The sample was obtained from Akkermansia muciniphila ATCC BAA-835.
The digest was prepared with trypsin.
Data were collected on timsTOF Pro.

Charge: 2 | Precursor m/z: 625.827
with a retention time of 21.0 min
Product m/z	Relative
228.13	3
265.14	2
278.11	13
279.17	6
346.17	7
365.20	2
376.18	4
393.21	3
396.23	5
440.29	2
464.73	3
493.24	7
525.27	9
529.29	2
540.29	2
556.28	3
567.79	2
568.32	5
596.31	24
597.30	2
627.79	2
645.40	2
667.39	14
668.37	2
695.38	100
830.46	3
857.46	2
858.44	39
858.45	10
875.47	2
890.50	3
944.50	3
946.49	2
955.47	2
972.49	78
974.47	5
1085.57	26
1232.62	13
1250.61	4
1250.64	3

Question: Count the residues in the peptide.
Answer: The peptide has 11 residues.

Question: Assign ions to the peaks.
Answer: [(279.17, "y2 +LF"), (393.21, "y3 +N"), (556.28, "y4 +Y"), (396.23, "b4"), (525.27, "b5 +E"), (596.31, "b6 +A"), (695.38, "b7 +V"), (858.45, "b8 +Y"), (972.49, "b9 +N"), (1085.57, "b10 +L"), (376.18, "y3-NH3"), (955.47, "b9-NH3"), (568.32, "a6"), (667.39, "a7"), (944.50, "a9"), (1250.64, "precursor"), (228.13, "int(NL)"), (278.11, "int(YN)")]

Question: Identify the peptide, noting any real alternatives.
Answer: RPAAEAVYNLF - very strong, 99%

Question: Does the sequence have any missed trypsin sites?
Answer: Zero.